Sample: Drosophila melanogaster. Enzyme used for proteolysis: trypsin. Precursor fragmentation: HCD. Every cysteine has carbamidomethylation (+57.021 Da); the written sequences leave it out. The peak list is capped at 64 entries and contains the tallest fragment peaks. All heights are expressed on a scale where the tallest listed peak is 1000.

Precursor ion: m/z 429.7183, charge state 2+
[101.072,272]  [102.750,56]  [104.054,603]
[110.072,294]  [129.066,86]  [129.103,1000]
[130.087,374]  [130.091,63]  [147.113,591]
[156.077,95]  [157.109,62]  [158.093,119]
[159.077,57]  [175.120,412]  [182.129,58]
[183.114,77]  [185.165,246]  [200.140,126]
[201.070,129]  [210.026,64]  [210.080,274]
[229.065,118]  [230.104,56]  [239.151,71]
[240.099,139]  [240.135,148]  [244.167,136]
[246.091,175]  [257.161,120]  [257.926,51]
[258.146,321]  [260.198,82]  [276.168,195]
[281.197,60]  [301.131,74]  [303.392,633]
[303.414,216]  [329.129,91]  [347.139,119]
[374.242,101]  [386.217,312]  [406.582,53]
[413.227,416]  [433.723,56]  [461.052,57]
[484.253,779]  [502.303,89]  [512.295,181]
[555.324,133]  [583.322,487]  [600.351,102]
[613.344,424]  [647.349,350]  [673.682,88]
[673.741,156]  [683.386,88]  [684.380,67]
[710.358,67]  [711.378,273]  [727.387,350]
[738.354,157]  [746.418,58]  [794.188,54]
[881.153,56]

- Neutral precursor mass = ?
  857.422 Da, calculated as (m/z − 1.00728) × 2.

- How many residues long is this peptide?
  The peptide is 7 residues long.

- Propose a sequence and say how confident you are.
  MNTVHTR [almost certain]

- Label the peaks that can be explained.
  * 104.054 = immonium M
* 613.344 = y5
* 413.227 = y3
* 175.120 = y1
* 727.387 = y6
* 110.072 = immonium H
* 276.168 = y2
* 512.295 = y4
* 246.091 = b2
* 158.093 = y1-NH3
* 347.139 = b3
* 229.065 = b2-NH3
* 329.129 = b3-H2O
* 710.358 = y6-NH3
* 157.109 = y1-H2O

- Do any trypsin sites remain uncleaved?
  The peptide contains none.

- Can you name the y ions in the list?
  y1, y2, y3, y4, y5 and y6.

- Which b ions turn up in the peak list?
  b2 and b3.